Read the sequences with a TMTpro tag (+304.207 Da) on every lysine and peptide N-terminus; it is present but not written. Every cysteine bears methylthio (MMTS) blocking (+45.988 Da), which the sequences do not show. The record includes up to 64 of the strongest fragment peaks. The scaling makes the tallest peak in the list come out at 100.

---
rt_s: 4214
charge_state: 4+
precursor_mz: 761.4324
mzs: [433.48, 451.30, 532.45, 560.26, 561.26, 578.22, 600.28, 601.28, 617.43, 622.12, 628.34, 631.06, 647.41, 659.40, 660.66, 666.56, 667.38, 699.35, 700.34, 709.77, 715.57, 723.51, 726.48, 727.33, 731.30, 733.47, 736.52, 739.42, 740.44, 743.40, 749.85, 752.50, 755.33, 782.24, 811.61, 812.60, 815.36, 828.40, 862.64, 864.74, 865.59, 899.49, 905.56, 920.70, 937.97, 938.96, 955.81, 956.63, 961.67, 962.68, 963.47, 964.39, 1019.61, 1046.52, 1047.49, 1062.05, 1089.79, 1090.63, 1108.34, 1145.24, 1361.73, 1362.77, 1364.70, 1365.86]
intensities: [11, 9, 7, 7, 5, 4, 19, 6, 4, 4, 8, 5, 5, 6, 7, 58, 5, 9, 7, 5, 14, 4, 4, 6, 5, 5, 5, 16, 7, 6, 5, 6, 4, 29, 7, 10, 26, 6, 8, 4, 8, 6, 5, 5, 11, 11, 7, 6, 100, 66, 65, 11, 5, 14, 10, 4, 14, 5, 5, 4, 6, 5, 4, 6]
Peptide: KQPTGLSKEDFAEVCK
Estimated confidence: very high, 99%
Chemical formula: C110[13C]28H228N24[15N]8O38S2; Error: -1.0 ppm; Intensity explained: 51%; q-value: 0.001; Protein: Multiple myeloma tumor-associated protein 2 (MMTAG2, Q9BU76); Protein positions: 89-104; Organism: Homo sapiens; Precursor neutral mass: 3041.700 Da
Fragment annotation: b2++ 433.48 | y1+ 451.30 | b4++ 532.45 | y2+ 600.28 | y2+ isotope 601.28 | b6++ 617.43 | b9+++ 628.34 | b10+++ 666.56 | y3+ 699.35 | b11+++ 715.57 | b12+++ 739.42 | b13+++ 782.24 | b14+++ 815.36 | y4+ 828.40 | b2+ 865.59 | y5+ 899.49 | y10++ 905.56 | y11++ 961.67 | y6+ 1046.52 | y6+ isotope 1047.49 | y14++ 1089.79 | b12++ 1108.34

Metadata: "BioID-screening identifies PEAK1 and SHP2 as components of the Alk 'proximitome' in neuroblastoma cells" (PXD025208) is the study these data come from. The sample is from Homo sapiens. The study used BioID proximity labelling to identify proteins near the receptor tyrosine kinase ALK in neuroblastoma cells. Cells expressing inducible ALK-BirA* fusions were stimulated with ALKAL ligands with or without the ALK inhibitor lorlatinib. Biotinylated proteins were pulled down and quantified by TMT multiplexing. Experimental condition: strain: neuroblastoma cell line expressing inducible ALK-BirA*; material: cells; extract: streptavidin pull-down of biotinylated proteins. For digestion, trypsin was used. For these measurements the instrument was Orbitrap Fusion Lumos and fragmentation was done by CID. Fragments were measured at unit resolution, so match them within 0.5 m/z.